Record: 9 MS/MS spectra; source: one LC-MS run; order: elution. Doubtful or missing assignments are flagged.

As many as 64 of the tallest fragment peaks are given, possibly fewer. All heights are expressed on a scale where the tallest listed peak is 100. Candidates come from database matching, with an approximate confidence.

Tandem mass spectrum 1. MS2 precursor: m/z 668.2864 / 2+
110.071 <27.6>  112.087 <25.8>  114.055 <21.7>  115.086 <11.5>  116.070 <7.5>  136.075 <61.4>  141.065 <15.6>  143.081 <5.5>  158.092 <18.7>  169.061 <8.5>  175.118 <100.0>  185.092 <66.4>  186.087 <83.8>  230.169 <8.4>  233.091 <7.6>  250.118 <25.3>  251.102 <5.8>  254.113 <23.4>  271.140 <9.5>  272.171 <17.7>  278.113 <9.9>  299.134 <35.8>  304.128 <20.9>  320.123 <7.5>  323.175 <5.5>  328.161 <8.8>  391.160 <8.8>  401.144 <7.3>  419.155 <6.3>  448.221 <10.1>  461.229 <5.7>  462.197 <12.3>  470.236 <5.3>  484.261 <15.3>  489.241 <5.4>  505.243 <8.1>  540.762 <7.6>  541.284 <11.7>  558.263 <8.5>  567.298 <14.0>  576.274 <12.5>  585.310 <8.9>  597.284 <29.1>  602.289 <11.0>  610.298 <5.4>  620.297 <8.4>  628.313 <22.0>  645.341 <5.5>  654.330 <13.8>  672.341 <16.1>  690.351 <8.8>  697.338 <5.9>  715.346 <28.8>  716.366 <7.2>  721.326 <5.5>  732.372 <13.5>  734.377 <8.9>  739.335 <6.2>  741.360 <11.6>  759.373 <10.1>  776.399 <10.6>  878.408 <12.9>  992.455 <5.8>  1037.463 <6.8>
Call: [+42.0106]-AANYS[+79.9663]STSTRR
Probability: 0.60
Alternative assignments: [+42.0106]-AANYSSTS[+79.9663]TRR (0.15); [+42.0106]-AANYSSTST[+79.9663]RR (0.10); [+42.0106]-AANYSST[+79.9663]STRR (0.05)
Species: Homo sapiens
Identified fragments (first sequence): y1 (175.118), b1 (114.055), b2 (185.092), b3 (299.134), b4 (462.197), y1-17 (158.092), y6-17 (690.351), y7-98 (776.399), y8-98(2+) (470.236), a3 (271.140), immonium R-17 (112.087), immonium Y (136.075)

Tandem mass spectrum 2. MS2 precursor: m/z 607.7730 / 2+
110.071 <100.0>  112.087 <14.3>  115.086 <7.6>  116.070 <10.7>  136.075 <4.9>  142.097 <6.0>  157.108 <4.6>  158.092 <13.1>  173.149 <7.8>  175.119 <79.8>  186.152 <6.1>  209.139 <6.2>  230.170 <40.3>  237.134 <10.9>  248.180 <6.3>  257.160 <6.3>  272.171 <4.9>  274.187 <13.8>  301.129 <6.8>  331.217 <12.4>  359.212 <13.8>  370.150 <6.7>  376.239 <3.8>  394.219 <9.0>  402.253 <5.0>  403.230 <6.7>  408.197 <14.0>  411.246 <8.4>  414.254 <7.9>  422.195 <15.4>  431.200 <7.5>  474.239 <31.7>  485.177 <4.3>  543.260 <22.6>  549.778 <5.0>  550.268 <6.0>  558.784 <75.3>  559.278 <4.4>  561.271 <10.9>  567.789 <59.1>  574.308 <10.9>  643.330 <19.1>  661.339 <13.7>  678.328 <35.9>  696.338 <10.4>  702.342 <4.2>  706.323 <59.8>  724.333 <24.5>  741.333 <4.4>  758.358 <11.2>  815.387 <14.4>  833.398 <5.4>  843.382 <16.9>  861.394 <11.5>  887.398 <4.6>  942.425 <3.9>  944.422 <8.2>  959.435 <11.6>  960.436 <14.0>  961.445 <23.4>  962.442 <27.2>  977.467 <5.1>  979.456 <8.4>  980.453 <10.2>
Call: [+229.1629]-EDS[+79.9663]YHVR
Probability: 0.99
Error: -1.4 ppm; Backbone bonds with an ion: 6 of 6; Species: Homo sapiens
Identified fragments: y1 (175.119), y2 (274.187), y3 (411.246), y4 (574.308), b1 (359.212), b2 (474.239), y1-18 (157.108), y1-17 (158.092), y2-17 (257.160), y3-17 (394.219), y5-98 (643.330), y6-98 (758.358), b3-98 (543.260), b4-98 (706.323), b5-98 (843.382), b5-98(2+) (422.195), a1 (331.217), precursor-98(2+) (558.784), internal HV-28 (209.139), internal HV (237.134), internal YH (301.129), immonium H (110.071), immonium R-17 (112.087), immonium Y (136.075), intact tag (230.170)

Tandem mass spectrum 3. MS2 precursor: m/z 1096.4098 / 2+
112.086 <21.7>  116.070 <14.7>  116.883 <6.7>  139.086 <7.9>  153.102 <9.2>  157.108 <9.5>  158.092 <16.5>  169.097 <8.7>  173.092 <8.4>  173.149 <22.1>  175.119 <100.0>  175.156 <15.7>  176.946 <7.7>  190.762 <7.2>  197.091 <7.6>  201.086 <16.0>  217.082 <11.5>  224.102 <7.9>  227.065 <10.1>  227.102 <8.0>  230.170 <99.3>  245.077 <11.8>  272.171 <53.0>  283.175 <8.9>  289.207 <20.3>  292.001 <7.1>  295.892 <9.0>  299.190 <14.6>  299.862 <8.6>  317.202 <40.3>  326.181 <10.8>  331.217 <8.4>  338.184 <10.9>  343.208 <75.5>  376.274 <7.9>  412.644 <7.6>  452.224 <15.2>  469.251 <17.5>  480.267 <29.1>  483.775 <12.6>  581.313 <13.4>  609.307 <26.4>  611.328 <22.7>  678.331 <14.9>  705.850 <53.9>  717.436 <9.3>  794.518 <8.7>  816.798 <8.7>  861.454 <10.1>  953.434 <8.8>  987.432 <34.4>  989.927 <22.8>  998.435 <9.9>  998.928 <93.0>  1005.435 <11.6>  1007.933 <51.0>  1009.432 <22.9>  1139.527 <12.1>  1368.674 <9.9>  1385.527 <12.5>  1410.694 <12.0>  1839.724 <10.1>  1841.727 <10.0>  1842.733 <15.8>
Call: [+229.1629]-SYES[+79.9663]SEDC[+57.0215]SEAAGS[+79.9663]PAR
Probability: 0.70
Alternative assignments: [+229.1629]-SYESS[+79.9663]EDC[+57.0215]SEAAGS[+79.9663]PAR (0.25)
Species: Homo sapiens
Identified fragments (first sequence): y1 (175.119), y3 (343.208), b1 (317.202), b2 (480.267), b3 (609.307), y1-18 (157.108), y1-17 (158.092), y3-17 (326.181), y5-98 (469.251), y7-98 (611.328), y10-98 (987.432), b4-98 (678.331), b7-98 (1009.432), b10-98 (1385.527), a1 (289.207), a3 (581.313), immonium R-17 (112.086), intact tag (230.170)

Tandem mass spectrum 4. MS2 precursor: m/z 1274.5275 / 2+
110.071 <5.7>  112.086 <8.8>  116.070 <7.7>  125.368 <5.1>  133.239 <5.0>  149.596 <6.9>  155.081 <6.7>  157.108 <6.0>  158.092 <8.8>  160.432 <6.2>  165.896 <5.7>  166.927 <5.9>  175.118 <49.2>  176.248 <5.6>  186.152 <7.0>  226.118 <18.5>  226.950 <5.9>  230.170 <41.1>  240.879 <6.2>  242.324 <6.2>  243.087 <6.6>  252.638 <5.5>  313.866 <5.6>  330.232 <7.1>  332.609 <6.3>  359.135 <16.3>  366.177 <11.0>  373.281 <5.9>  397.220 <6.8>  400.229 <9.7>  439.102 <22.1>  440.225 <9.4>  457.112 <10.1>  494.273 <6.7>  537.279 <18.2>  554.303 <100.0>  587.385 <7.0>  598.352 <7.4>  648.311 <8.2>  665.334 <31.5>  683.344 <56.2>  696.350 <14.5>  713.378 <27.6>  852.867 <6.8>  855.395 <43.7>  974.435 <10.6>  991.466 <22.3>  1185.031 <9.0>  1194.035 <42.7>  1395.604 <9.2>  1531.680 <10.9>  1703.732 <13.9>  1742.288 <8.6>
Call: [+229.1629]-M[+15.9949]REDYDS[+79.9663]VEQDGDEPGPQR
Probability: 0.85
Alternative assignments: [+229.1629]-M[+15.9949]REDY[+79.9663]DSVEQDGDEPGPQR (0.05)
Error: -0.8 ppm; Backbone bonds with an ion: 5 of 18; Species: Homo sapiens
Identified fragments (first sequence): y1 (175.118), y3 (400.229), y5 (554.303), y6 (683.344), y8 (855.395), y1-18 (157.108), y1-17 (158.092), y4-17 (440.225), y5-17 (537.279), y6-18 (665.334), y13-98 (1395.604), b3-64 (598.352), b4-64 (713.378), b6-64 (991.466), internal PG (155.081), internal PQ (226.118), immonium R-17 (112.086), intact tag (230.170)

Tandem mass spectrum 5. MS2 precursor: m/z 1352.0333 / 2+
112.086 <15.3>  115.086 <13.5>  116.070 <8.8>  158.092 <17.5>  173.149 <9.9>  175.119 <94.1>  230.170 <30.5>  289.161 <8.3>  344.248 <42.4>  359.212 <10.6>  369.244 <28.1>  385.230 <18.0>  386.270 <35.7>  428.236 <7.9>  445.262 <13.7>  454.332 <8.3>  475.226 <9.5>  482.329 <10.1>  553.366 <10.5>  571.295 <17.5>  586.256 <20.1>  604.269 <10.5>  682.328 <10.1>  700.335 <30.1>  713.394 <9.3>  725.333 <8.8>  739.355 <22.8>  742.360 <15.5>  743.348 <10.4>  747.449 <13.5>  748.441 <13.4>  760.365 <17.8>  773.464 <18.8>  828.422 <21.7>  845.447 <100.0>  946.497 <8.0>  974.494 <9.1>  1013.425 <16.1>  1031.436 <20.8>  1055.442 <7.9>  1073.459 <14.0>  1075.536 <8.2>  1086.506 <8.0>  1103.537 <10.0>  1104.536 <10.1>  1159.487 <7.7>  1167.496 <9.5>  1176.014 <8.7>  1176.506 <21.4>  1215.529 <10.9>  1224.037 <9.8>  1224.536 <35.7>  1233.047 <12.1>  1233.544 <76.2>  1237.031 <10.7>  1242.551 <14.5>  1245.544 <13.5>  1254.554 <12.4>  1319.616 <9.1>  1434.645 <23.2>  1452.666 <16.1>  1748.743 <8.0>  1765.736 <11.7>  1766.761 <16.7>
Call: [+229.1629]-RIAC[+57.0215]DEEFS[+79.9663]DS[+79.9663]EDEGEGGRR
Probability: 0.90
Error: +0.0 ppm; Backbone bonds with an ion: 7 of 19; Species: Homo sapiens
Identified fragments: y1 (175.119), y4 (445.262), y7 (760.365), b1 (386.270), b5 (845.447), b6 (974.494), b7 (1103.537), y1-17 (158.092), y4-17 (428.236), y7-18 (742.360), y7-17 (743.348), y10-98 (1073.459), b2-17 (482.329), b3-17 (553.366), b4-17 (713.394), b5-17 (828.422), b7-17 (1086.506), b9-98 (1319.616), b10-98 (1434.645), a6 (946.497), a7 (1075.536), immonium R-17 (112.086), intact tag (230.170), b7 13C (1104.536)

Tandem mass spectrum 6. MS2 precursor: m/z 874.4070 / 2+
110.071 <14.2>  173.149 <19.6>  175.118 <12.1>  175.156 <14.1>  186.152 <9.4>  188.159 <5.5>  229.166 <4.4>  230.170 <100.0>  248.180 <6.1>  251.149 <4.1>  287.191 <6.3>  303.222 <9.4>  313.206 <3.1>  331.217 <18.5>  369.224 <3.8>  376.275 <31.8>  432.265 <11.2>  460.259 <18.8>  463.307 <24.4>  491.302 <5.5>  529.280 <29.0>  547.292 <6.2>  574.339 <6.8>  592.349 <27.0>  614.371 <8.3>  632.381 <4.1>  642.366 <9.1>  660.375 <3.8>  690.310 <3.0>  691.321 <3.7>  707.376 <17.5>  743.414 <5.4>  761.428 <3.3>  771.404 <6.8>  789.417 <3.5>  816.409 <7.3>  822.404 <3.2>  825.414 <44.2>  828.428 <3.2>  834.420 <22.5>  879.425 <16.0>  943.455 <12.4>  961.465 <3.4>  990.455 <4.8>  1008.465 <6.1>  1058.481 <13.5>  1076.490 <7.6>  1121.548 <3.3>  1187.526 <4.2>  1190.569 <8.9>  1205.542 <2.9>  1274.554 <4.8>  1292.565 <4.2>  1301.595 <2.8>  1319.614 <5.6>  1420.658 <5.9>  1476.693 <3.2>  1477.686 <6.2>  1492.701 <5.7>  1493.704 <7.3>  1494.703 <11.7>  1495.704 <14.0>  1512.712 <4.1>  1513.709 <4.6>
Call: [+229.1629]-TES[+79.9663]LEGDDESK[+229.1629]
Probability: 0.99
Error: +1.6 ppm; Backbone bonds with an ion: 10 of 10; Species: Homo sapiens
Identified fragments: y1 (376.275), y2 (463.307), y3 (592.349), y4 (707.376), y5 (822.404), y6 (879.425), y7 (1008.465), y8 (1121.548), b1 (331.217), b2 (460.259), y3-18 (574.339), y7-18 (990.455), y9-98 (1190.569), y10-98 (1319.614), b3-98 (529.280), b4-98 (642.366), b5-98 (771.404), b6-98 (828.428), b7-98 (943.455), b8-98 (1058.481), b9-98 (1187.526), b10-98 (1274.554), a1 (303.222), a2 (432.265), precursor-98(2+) (825.414), intact tag (230.170)

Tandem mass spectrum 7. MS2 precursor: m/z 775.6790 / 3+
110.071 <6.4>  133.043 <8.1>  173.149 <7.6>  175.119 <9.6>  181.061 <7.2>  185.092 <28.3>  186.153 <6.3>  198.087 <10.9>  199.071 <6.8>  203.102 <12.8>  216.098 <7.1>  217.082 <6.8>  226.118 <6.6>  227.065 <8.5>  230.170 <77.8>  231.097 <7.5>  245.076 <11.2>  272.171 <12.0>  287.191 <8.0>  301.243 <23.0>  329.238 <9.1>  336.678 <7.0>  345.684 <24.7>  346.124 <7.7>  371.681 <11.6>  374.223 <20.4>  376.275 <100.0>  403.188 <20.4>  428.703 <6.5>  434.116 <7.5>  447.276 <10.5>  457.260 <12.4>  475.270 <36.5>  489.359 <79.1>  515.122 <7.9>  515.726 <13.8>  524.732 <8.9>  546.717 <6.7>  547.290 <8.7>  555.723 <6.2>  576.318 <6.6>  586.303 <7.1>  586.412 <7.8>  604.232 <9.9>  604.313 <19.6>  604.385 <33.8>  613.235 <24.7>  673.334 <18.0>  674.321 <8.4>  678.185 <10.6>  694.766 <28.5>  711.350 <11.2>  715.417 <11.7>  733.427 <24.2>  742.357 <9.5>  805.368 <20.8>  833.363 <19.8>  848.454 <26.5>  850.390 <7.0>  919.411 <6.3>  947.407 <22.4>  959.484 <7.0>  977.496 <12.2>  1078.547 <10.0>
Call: [+229.1629]-GSTES[+79.9663]C[+57.0215]NTTTEDEDLK[+229.1629]
Probability: 0.95
Error: +0.8 ppm; Backbone bonds with an ion: 11 of 15; Species: Homo sapiens
Identified fragments: y1 (376.275), y2 (489.359), y3 (604.385), y4 (733.427), y5 (848.454), y6 (977.496), y7 (1078.547), b1 (287.191), b2 (374.223), b3 (475.270), b4 (604.313), y4-18 (715.417), y6-18 (959.484), b3-18 (457.260), b4-18 (586.303), b5-98 (673.334), b6-98 (833.363), b7-98 (947.407), a3 (447.276), a4 (576.318), internal TT-18 (185.092), internal NT-18 (198.087), internal TT (203.102), internal NT (216.098), internal ED-28 (217.082), internal ED-18 (227.065), internal TE (231.097), internal ED (245.076), internal TED (346.124), immonium C(cam) (133.043), intact tag (230.170)

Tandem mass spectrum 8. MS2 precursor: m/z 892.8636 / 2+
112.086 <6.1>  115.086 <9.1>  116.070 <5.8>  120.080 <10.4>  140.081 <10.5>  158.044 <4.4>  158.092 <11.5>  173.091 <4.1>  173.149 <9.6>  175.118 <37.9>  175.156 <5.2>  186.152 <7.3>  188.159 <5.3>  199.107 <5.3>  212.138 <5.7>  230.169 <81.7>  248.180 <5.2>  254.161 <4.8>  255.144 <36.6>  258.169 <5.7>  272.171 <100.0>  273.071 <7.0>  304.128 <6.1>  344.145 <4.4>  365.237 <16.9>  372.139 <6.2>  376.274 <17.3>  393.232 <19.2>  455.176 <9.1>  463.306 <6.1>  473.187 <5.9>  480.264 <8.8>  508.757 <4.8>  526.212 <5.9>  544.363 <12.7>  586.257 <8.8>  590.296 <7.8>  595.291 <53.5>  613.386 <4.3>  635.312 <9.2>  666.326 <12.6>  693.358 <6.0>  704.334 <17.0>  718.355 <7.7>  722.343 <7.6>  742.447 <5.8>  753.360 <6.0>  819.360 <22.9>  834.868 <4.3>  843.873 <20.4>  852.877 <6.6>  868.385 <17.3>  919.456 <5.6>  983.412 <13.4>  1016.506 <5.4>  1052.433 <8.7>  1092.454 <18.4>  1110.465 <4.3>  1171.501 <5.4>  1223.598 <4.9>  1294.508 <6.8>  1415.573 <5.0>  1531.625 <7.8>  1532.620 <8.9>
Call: [+229.1629]-YSDASDDS[+79.9663]FSEPR
Probability: 0.95
Error: -0.8 ppm; Backbone bonds with an ion: 10 of 12; Species: Homo sapiens
Identified fragments: y1 (175.118), y2 (272.171), y5 (635.312), b1 (393.232), b2 (480.264), b3 (595.291), b4 (666.326), b5 (753.360), b6 (868.385), b7 (983.412), y1-17 (158.092), y2-18 (254.161), y2-17 (255.144), y6-98 (704.334), y7-98 (819.360), y10-98 (1092.454), y12-98 (1294.508), b8-98 (1052.433), b11-98 (1415.573), a1 (365.237), precursor-98(2+) (843.873), immonium R-17 (112.086), immonium F (120.080), intact tag (230.169)

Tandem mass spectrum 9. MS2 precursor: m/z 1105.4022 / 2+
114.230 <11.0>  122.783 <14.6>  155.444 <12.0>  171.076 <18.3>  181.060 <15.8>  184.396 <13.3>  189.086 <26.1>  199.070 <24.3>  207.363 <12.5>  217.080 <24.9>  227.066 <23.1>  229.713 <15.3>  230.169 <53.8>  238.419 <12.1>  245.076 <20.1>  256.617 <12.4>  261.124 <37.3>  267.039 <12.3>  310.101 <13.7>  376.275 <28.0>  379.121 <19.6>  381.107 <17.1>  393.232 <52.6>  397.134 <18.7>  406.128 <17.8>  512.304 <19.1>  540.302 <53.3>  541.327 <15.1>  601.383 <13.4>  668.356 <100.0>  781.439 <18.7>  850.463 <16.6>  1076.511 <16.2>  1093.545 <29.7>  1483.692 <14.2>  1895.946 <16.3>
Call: [+229.1629]-YFQIS[+79.9663]QDEDESES[+79.9663]ED
Probability: 0.50
Alternative assignments: [+229.1629]-YFQIS[+79.9663]QDEDES[+79.9663]ESED (0.50)
Species: Homo sapiens
Identified fragments (first sequence): b1 (393.232), b2 (540.302), b3 (668.356), b4 (781.439), b6 (1076.511), y2-18 (245.076), b5-98 (850.463), b7-98 (1093.545), a2 (512.304), intact tag (230.169)

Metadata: Taxon: Homo sapiens. Digestion was done with trypsin. Run on Q Exactive.